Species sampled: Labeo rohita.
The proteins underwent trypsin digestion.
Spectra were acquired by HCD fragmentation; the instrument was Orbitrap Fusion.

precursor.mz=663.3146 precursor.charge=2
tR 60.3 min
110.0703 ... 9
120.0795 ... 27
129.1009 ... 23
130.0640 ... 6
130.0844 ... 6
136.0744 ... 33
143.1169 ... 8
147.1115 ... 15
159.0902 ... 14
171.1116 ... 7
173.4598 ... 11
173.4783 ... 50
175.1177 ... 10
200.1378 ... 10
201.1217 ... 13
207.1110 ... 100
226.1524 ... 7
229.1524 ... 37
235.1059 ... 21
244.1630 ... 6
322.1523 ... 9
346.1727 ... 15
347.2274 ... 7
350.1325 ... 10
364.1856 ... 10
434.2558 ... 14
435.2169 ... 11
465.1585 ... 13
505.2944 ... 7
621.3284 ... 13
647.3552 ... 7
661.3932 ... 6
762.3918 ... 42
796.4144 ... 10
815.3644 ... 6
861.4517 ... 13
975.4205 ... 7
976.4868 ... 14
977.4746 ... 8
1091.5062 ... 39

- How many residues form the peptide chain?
  13 residues in total.

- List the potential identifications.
    SFDDVDAAASSLK - 99%

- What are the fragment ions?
  a2 207.1110; y8 762.3918; y11 1091.5062; F immonium 120.0795; y1-H2O 129.1009; b2 235.1059; y1 147.1115; y10 976.4868; y4 434.2558; SL internal 201.1217; y9 861.4517; b4 465.1585; b3 350.1325; y5 505.2944; y3 347.2274; y1-NH3 130.0844

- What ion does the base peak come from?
  Ion: a2. m/z: 207.1110. Corresponds to the first 2 residues (SF), charge 1+, minus CO.

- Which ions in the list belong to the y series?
  y1, y3, y4, y5, y8, y9, y10 and y11.

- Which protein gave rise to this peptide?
  Collagen alpha-3(VI) chain-like protein (ROHU_018803, A0A498NB91), residues 2452 to 2464; it is shared, with other genes numbering 2.

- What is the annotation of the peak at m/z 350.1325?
  The ion b3 accounts for m/z 350.1325: the first 3 residues (SFD), charge 1+.